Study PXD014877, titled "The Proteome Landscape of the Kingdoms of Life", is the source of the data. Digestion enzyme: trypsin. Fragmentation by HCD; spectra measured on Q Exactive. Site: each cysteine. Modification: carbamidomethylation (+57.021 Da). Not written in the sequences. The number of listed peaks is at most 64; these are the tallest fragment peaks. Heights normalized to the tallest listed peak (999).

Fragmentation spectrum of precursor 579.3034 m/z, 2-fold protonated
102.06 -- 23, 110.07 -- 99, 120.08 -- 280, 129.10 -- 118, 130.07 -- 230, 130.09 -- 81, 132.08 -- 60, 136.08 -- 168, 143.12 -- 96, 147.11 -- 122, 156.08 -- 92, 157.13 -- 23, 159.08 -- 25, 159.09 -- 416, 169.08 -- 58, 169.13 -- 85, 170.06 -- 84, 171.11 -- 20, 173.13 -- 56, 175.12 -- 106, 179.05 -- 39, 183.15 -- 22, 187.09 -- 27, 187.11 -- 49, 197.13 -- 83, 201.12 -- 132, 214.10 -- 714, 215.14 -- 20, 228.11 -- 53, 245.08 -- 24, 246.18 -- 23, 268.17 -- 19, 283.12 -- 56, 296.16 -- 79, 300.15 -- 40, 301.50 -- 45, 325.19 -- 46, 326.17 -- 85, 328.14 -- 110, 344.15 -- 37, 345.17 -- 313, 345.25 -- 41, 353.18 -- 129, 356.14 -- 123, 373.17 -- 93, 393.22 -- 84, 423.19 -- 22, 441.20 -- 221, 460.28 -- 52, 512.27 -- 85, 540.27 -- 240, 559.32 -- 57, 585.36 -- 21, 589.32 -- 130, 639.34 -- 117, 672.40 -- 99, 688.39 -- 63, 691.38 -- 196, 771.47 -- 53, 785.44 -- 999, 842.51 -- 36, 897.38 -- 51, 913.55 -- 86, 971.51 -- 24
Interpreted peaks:
- y1 +K, 147.11
- y2 +V, 246.18
- y3 +V, 345.25
- y4 +D, 460.28
- y5 +E, 589.32
- y6 +V, 688.39
- y7 +P, 785.44
- y7 2+, 393.22
- y8 +W, 971.51
- b2 +WW, 373.17
- y1-H2O, 129.10
- y1-NH3, 130.09
- a2, 345.17
- int(PVE), 326.17
- int(VED), 344.15
- int(PVED), 441.20
- int(PVEDV), 540.27
- int(PVEDVV), 639.34
- imm E, 102.06
- imm W, 159.09
Assignment: WWPVEDVVK
Estimated confidence: confident, 99%
PTMs: none; Elemental formula: C57H80N12O14; Theoretical neutral mass: 1156.5917 Da; Bond coverage: 8 of 8; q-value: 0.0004; Protein match: Protein FAM169B (FAM169B, A0A8V0Z174); Organism: Gallus gallus; Order taken from the database: none